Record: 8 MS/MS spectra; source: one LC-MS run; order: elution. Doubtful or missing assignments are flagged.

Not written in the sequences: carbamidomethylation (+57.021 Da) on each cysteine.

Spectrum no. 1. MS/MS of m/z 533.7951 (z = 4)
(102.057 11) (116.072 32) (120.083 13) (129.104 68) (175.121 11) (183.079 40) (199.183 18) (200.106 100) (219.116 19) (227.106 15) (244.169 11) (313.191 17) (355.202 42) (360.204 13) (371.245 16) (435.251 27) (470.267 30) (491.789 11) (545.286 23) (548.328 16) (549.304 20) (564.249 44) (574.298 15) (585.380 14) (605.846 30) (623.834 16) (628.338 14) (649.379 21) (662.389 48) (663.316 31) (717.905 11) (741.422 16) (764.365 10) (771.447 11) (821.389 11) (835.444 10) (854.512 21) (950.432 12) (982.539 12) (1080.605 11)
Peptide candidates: unknown
Measured neutral mass: 2131.151 Da

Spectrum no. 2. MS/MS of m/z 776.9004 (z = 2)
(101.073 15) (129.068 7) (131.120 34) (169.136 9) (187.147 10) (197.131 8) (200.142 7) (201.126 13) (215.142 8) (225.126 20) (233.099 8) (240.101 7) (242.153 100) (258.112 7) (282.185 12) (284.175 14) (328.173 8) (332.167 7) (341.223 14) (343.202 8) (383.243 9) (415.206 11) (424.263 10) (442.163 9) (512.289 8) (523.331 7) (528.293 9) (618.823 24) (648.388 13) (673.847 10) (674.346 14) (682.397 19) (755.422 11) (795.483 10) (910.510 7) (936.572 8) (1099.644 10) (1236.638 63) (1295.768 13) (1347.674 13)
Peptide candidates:
1. ASDTLELLTDSPYK: 55%
Measured neutral mass: 1551.786 Da
Identified fragments: none

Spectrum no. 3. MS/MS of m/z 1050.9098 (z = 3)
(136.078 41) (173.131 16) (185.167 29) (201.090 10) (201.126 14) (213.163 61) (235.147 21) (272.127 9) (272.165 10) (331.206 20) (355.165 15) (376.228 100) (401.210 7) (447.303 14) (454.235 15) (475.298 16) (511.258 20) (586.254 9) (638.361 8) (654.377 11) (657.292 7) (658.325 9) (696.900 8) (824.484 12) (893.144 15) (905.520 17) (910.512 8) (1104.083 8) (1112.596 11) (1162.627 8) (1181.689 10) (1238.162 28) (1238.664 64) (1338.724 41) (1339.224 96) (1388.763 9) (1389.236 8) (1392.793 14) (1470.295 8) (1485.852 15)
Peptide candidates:
1. VLYVPEQVSEETYKPLLQEPAVYNTLK: 90%
Mods: none
Mass error: +17.1 ppm
Measured neutral mass: 3149.708 Da
Order taken from the database: V1-L2, P5-K14, P15-L17, Q18-E19, P20-V22, Y23-K27
Identified fragments:
- 638.361: y5
- 905.520: y8
- 1162.627: y10
- 1485.852: y13
- 213.163: b2
- 376.228: b3
- 475.298: b4
- 910.512: b8-H2O
- 185.167: a2
- 447.303: a4
- 355.165: int PEQ
- 454.235: int VPEQ
- 136.078: imm(Y)

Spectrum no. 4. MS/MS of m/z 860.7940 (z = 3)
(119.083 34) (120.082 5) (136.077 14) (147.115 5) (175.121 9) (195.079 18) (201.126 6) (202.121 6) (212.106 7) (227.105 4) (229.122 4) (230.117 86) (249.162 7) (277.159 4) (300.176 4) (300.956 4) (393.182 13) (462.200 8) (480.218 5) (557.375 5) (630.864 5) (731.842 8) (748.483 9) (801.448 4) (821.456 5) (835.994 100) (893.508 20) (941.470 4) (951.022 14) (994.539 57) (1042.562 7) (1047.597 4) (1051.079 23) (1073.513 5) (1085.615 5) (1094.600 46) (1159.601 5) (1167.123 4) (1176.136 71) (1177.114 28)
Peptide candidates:
1. TQYSLSDDPSLLGRPSDFIVTIR: 99%
Mods: none
Mass error: +14.3 ppm
Measured neutral mass: 2579.360 Da
Order taken from the database: T1-Q2, P9-L12, G13-R14, P15-D17, F18-I22
Identified fragments:
- 175.121: y1
- 748.483: y6
- 1047.597: y9
- 630.864: y11 2+
- 835.994: y15 2+
- 893.508: y16 2+
- 951.022: y17 2+
- 994.539: y18 2+
- 1051.079: y19 2+
- 1094.600: y20 2+
- 1176.136: y21 2+
- 230.117: b2
- 393.182: b3
- 480.218: b4
- 1042.562: y19-NH3 2+
- 1167.123: y21-H2O 2+
- 212.106: b2-H2O
- 462.200: b4-H2O
- 202.121: a2
- 201.126: int SL
- 120.082: imm(F)
- 136.077: imm(Y)

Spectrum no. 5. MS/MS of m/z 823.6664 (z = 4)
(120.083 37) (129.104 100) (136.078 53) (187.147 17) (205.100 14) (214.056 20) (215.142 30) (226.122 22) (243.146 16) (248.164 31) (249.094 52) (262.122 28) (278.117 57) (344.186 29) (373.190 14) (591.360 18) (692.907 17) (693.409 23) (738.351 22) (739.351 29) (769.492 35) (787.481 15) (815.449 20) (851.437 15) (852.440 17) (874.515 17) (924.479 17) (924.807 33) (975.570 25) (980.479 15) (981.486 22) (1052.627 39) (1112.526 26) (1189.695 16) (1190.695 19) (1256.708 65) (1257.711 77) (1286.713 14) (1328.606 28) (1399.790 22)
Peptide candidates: unknown
Measured neutral mass: 3290.636 Da

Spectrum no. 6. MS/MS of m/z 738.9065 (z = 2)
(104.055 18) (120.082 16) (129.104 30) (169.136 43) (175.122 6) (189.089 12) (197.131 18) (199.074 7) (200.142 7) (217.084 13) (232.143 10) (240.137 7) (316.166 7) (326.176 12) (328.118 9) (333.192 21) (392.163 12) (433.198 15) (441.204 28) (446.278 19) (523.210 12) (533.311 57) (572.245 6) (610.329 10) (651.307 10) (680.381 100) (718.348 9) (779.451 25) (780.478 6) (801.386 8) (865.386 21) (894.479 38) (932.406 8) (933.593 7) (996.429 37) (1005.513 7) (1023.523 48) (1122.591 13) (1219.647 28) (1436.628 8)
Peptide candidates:
1. QVGVNDLIVFMNK: 60%
2. GISSRMIEQAEKK: 5%
More than one peptide fits the precursor and some of the fragments.
Measured neutral mass: 1475.798 Da
Identified fragments, taking the likeliest candidate:
- 200.142: a2
- 104.055: imm(M)
- 120.082: imm(F)

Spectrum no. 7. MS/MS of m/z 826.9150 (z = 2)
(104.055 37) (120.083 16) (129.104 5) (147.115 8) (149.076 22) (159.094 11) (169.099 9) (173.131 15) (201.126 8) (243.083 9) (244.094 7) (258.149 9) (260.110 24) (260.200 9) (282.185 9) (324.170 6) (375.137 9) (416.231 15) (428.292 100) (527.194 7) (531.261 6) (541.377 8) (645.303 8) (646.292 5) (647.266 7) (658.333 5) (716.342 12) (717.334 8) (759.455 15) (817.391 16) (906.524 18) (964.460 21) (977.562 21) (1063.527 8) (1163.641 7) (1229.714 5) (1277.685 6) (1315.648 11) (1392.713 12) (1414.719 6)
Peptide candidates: no confident match
Measured neutral mass: 1651.815 Da

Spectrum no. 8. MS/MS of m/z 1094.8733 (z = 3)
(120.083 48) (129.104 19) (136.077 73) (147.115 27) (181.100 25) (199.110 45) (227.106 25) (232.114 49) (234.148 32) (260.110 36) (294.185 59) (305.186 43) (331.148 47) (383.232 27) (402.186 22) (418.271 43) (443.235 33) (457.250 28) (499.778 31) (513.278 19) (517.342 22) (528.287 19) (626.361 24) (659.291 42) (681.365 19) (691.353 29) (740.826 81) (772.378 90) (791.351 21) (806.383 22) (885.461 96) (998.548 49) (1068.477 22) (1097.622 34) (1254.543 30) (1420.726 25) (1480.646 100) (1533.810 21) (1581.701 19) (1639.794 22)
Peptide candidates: not identified
Measured neutral mass: 3281.598 Da

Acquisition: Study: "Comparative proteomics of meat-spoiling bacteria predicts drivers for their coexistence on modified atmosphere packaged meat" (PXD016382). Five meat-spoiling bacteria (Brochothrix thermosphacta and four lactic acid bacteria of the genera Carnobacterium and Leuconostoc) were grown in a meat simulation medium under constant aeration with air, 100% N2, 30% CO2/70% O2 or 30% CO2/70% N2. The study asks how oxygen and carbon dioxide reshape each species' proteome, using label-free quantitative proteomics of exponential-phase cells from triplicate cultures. The sample: material: bacterial cells; medium: meat simulation medium; time: exponential growth phase. The sample was digested using trypsin. Note that the data were acquired on Q Exactive HF-X with HCD fragmentation.